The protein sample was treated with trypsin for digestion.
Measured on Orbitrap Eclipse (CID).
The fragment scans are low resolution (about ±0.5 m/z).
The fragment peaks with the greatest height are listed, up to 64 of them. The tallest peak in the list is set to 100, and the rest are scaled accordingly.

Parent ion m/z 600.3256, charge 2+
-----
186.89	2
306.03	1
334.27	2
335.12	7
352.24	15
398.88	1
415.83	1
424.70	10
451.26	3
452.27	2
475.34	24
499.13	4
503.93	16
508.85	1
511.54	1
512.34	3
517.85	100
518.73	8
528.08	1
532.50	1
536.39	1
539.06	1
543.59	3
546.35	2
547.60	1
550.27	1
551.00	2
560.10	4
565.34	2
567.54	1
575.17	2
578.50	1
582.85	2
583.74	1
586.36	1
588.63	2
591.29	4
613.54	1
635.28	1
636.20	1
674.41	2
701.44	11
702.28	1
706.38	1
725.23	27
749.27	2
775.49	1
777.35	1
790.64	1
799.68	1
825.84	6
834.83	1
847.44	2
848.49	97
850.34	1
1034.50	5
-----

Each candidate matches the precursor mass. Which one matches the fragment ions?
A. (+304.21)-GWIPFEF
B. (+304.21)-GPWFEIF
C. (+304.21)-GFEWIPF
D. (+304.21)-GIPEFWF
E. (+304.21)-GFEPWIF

Choice D ((+304.21)-GIPEFWF).

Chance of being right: 95%
Assigned peaks: 335.12 y2-NH3 | 352.24 y2 | 475.34 b2 | 499.13 y3 | 591.29 precursor-H2O 2+ | 701.44 b4 | 702.28 b4 isotope | 725.23 y5 | 848.49 b5 | 1034.50 b6